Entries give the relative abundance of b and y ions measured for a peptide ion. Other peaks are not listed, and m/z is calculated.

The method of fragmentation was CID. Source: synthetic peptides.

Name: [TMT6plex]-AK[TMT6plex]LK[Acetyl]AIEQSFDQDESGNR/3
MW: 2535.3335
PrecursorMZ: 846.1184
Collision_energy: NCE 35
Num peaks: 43
289.16 2 y2
301.21 3 b1
329.74 4 b2^2+
346.18 4 y3
386.28 9 b3^2+
433.22 26 y4
460.69 2 y8^2+
471.33 83 b4^2+
506.85 70 b5^2+
562.26 53 y5
563.39 65 b6^2+
627.91 85 b7^2+
641.77 2 y11^2+
658.47 8 b2
677.28 16 y6
691.94 71 b8^2+
735.46 34 b9^2+
771.55 9 b3
805.34 57 y7
808.99 13 b10^2+
866.51 100 b11^2+
920.37 32 y8
930.54 23 b12^2+
939.95 2 y16^2+
941.65 14 b4
988.05 84 b13^2+
1012.69 18 b5
1052.57 35 b14^2+
1067.44 30 y9
1096.09 6 b15^2+
1118.57 6 y17^2+
1124.60 4 b16^2+
1125.78 20 b6
1154.47 53 y10
1181.62 19 b17^2+
1254.82 13 b7
1282.53 14 y11
1382.88 4 b8
1411.57 19 y12
1469.91 1 b9
1524.66 8 y13
1595.69 7 y14
1765.80 2 y15

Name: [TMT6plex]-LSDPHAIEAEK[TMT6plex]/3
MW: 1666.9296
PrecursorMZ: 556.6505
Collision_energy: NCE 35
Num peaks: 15
376.28 8 y1
390.22 3 b5^2+
425.73 7 b6^2+
482.28 4 b7^2+
505.32 10 y2
513.79 9 y7^2+
545.31 100 b3
546.80 29 b8^2+
576.36 15 y3
582.32 5 b9^2+
619.83 3 y9^2+
646.84 4 b10^2+
705.40 18 y4
818.48 12 y5
889.52 15 y6

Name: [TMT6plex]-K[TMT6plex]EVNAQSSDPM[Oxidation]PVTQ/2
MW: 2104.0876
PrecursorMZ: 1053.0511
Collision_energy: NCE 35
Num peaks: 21
444.25 17 y4
587.43 3 b1
608.36 1 b7^2+
688.33 27 y6
709.39 37 b9^2+
716.47 4 b2
757.91 5 b10^2+
803.36 2 y7
815.54 4 b3
831.43 18 b11^2+
879.96 2 b12^2+
929.58 25 b4
977.42 2 y9
980.02 15 b14^2+
1000.62 5 b5
1128.68 12 b6
1215.71 6 b7
1290.56 1 y12
1302.74 7 b8
1417.77 100 b9
1661.86 12 b11

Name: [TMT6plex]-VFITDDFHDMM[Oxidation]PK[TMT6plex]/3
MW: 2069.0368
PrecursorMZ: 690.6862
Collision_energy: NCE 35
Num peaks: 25
329.24 4 b1
376.28 11 y1
433.72 2 y5^2+
473.33 95 y2
476.31 3 b2
502.25 19 y6^2+
575.78 82 y7^2+
589.39 10 b3
602.81 18 b8^2+
620.36 19 y3
633.30 19 y8^2+
660.33 100 b9^2+
725.85 31 b10^2+
741.33 5 y10^2+
751.40 19 y4
797.88 1 y11^2+
799.37 77 b11^2+
805.47 16 b5
847.89 2 b12^2+
866.43 27 y5
871.41 10 y12^2+
920.49 75 b6
1003.49 2 y6
1067.56 26 b7
1204.62 2 b8

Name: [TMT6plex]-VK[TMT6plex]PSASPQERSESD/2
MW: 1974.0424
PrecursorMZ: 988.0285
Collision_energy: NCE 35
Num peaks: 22
329.24 12 b1
593.25 28 y5
627.38 8 b8^2+
686.50 92 b2
691.91 16 b9^2+
722.30 12 y6
769.96 48 b10^2+
813.47 8 b11^2+
823.91 44 y13^2+
870.58 8 b4
877.99 100 b12^2+
921.51 64 b13^2+
941.62 24 b5
947.41 44 y8
1028.65 28 b6
1034.44 8 y9
1105.48 4 y10
1192.51 12 y11
1253.76 16 b8
1289.56 80 y12
1382.80 20 b9
1646.82 8 y13

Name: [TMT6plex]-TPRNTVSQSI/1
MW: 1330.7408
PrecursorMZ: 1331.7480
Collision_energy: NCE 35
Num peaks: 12
533.29 2 y5
584.37 15 b3
634.34 1 y6
698.41 10 b4
748.38 4 y7
799.46 10 b5
898.53 6 b6
904.48 5 y8
985.56 14 b7
1001.54 100 y9
1113.62 37 b8
1200.65 68 b9

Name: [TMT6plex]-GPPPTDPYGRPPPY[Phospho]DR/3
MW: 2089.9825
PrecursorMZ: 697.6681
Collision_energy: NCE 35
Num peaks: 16
287.19 1 b1
412.67 1 y6^2+
519.23 4 y8^2+
600.76 18 y9^2+
630.23 1 y4
634.34 9 b10^2+
649.29 100 y10^2+
679.40 5 b5
682.86 2 b11^2+
727.28 2 y5
794.42 85 b6
805.85 2 y13^2+
824.33 15 y6
854.38 2 y14^2+
902.91 2 y15^2+
958.94 11 b15^2+

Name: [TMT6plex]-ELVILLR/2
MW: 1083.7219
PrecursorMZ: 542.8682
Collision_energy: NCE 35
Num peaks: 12
175.12 25 y1
288.20 4 y2
359.21 27 b1
401.29 6 y3
472.30 20 b2
514.37 42 y4
571.37 47 b3
613.44 15 y5
684.45 87 b4
726.52 38 y6
797.53 100 b5
910.62 37 b6

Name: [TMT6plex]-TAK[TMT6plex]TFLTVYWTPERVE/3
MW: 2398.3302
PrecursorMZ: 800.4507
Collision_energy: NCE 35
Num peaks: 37
315.17 1 y5^2+
331.22 2 b1
380.26 5 b3^2+
402.26 1 b2
403.23 9 y3
430.78 12 b4^2+
504.32 30 b5^2+
532.27 1 y4
560.86 33 b6^2+
589.80 30 y9^2+
611.38 66 b7^2+
629.33 39 y5
660.92 100 b8^2+
730.37 32 y6
742.45 58 b9^2+
759.51 2 b3
770.40 1 y12^2+
835.49 25 b10^2+
860.56 2 b4
886.01 41 b11^2+
916.45 47 y7
999.06 5 b13^2+
999.55 11 y14^2+
1007.63 3 b5
1035.07 6 y15^2+
1077.11 3 b14^2+
1079.52 61 y8
1120.71 11 b6
1126.65 2 b15^2+
1178.58 15 y9
1221.76 3 b7
1279.63 17 y10
1320.83 3 b8
1392.72 7 y11
1483.89 3 b9
1539.78 2 y12
1640.83 2 y13

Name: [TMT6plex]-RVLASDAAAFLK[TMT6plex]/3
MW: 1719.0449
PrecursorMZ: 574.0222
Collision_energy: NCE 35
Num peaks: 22
318.72 2 y3^2+
335.23 1 b4^2+
376.28 51 y1
378.75 2 b5^2+
436.26 100 b6^2+
471.78 18 b7^2+
489.36 58 y2
507.30 50 b8^2+
542.82 91 b9^2+
616.35 77 b10^2+
618.36 2 y10^2+
636.43 46 y3
672.90 38 b11^2+
707.47 21 y4
756.49 1 b5
778.50 6 y5
849.54 25 y6
871.52 3 b6
942.56 5 b7
1013.59 7 b8
1084.63 9 b9
1231.70 1 b10

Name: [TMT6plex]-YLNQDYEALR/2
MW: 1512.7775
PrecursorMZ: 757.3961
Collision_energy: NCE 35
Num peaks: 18
288.20 1 y2
359.24 15 y3
393.23 15 b1
447.72 3 y7^2+
488.28 2 y4
506.32 10 b2
561.28 1 y9^2+
620.36 8 b3
651.35 92 y5
766.37 6 y6
863.45 100 b5
894.43 7 y7
1008.47 17 y8
1026.51 6 b6
1121.56 23 y9
1155.55 31 b7
1226.59 16 b8
1339.67 16 b9

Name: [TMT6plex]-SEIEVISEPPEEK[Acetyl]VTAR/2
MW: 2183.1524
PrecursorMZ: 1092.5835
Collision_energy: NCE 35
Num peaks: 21
446.24 11 b2
559.33 8 b3
616.38 5 y5
688.37 37 b4
745.42 5 y6
787.44 42 b5
874.46 1 y7
900.52 39 b6
970.01 11 b15^2+
971.52 6 y8
987.56 14 b7
1068.57 100 y9
1116.60 31 b8
1197.61 9 y10
1213.65 2 b9
1284.64 33 y11
1397.73 20 y12
1496.80 9 y13
1625.84 7 y14
1738.89 4 b13
1867.96 1 y16